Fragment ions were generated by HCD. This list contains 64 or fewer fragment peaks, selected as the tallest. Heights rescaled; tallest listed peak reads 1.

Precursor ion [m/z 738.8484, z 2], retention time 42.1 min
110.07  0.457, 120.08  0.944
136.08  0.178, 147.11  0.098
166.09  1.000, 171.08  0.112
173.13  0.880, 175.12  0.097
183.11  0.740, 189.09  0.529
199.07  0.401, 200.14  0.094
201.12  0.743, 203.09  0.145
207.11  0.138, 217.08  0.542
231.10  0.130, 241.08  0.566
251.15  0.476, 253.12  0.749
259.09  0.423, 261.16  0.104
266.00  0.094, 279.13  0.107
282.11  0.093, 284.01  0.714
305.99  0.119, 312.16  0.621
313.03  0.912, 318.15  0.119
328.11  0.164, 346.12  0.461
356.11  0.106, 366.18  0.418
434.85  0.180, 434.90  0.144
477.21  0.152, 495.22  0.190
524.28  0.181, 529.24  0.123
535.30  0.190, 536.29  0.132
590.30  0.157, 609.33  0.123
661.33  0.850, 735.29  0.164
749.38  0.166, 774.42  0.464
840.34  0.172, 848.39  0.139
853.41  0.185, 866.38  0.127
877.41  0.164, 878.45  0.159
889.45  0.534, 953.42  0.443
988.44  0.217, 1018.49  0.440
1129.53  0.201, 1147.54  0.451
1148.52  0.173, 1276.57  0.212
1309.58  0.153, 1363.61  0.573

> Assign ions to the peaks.
| m/z | ion |
|---|---|
| 166.09 | y1 |
| 253.12 | y2 |
| 524.28 | y5 |
| 661.33 | y6 |
| 774.42 | y7 |
| 889.45 | y8 |
| 1018.49 | y9 |
| 1147.54 | y10 |
| 1276.57 | y11 |
| 1363.61 | y12 |
| 201.12 | b2 |
| 953.42 | b8 |
| 477.21 | b8++ |
| 1129.53 | y10-H2O |
| 183.11 | b2-H2O |
| 312.16 | b3-H2O |
| 173.13 | a2 |
| 171.08 | internal-TS-H2O |
| 189.09 | internal-TS |
| 199.07 | internal-SE-H2O |
| 217.08 | internal-SE |
| 231.10 | internal-EE-CO |
| 241.08 | internal-EE-H2O |
| 251.15 | internal-LH |
| 259.09 | internal-EE |
| 328.11 | internal-SEE-H2O |
| 346.12 | internal-SEE |
| 366.18 | internal-DLH |
| 495.22 | internal-EDLH |
| 110.07 | Imm-H |
| 120.08 | Imm-F |

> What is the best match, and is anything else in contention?
ISEEEDLHLGTSF
ID confidence: 0.99

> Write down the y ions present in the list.
y1, y2, y5, y6, y7, y8, y9, y10, y11 and y12.

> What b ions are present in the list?
b2 and b8.

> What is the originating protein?
Splicing factor C9orf78 (C9orf78, Q9NZ63), residues 90 to 102.